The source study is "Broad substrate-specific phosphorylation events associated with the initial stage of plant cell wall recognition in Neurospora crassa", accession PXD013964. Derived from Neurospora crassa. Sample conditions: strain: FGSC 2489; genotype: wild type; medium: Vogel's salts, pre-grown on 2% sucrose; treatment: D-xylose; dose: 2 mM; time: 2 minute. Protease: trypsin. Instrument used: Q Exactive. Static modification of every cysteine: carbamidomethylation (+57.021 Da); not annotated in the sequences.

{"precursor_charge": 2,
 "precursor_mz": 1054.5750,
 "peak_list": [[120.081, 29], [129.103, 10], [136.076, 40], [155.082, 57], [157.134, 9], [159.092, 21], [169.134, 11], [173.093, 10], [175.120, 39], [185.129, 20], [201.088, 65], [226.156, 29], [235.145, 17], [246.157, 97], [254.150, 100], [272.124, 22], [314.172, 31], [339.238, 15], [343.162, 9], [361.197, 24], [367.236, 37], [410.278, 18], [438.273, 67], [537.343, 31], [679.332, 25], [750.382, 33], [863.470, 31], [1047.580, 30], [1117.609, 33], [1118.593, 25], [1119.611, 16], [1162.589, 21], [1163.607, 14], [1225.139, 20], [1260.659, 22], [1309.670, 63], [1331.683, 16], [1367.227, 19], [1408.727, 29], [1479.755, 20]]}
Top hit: YVPGVLAVFDALLAATSGSTR (90%)
Modifications: none; Elemental formula: C96H154N24O29; Calculated mass: 2107.1314 Da; Bonds covered: 9 of 20; Protein match: Midasin (NCU06468, Q7RYV1); Organism: Neurospora crassa
Labelled peaks: 254.15 (internal VPG), 438.27 (internal PGVLA), 1309.67 (y13), 136.08 (immonium Y), 175.12 (y1), 750.38 (y8), 863.47 (y9), 1047.58 (y11), 1408.73 (y14), 120.08 (immonium F), 679.33 (y7), 1162.59 (y12), 1479.76 (y15), 235.15 (a2)